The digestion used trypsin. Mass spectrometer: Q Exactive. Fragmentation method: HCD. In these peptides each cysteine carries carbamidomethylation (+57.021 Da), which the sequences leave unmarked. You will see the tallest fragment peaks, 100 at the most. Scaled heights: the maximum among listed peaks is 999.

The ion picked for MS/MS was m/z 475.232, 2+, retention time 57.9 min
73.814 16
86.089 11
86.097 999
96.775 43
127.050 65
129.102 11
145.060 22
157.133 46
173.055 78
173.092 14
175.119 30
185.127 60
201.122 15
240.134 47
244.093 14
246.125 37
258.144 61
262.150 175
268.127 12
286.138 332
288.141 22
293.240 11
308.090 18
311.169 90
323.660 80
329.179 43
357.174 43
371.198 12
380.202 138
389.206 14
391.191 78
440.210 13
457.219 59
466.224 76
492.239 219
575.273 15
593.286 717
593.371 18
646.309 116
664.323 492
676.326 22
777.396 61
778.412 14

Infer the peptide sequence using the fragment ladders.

The precursor is at m/z 475.232, its charge is 2+, and its neutral mass is 948.449 Da.

y ladder, read from the C-terminal end, beginning with water plus a proton (19.018):
y1 175.119: +156.101 = R
y2 262.150: +87.031 = S
y3 391.191: +129.041 = E
y4 492.239: +101.048 = T
y5 593.286: +101.047 = T
y6 664.323: +71.037 = A
Delta (MH+ - last y): 285.13 = tentatively E + R, or V + W, order unknown

b ladder (N-terminus first), start = proton (1.007):
b2 173.055: +172.048 = tentatively D + G, order unknown
b3 286.138: +113.083 = L/I
b4 357.174: +71.036 = A

Putting the steps together: [172.048 Da]LATTESR. This is not a full sequence. Each L may be isoleucine.

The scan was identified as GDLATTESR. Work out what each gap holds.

172.048: GD, 172.048 by calculation
Calculated mass 948.451 Da; observed 948.449 Da.

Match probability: 99%
Fragment ions: 175.119 y1 | 262.150 y2 | 391.191 y3 | 492.239 y4 | 593.286 y5 | 664.323 y6 | 389.206 y7++ | 173.055 b2 | 286.138 b3 | 357.174 b4 | 575.273 y5-H2O | 288.141 y5-H2O++ | 646.309 y6-H2O | 323.660 y6-H2O++ | 380.202 y7-H2O++ | 268.127 b3-H2O | 440.210 b5-H2O | 145.060 a2 | 258.144 a3 | 329.179 a4 | 466.224 prec-H2O++ | 157.133 LA-CO internal | 173.092 AT internal | 185.127 LA internal | 86.097 imm(L/I)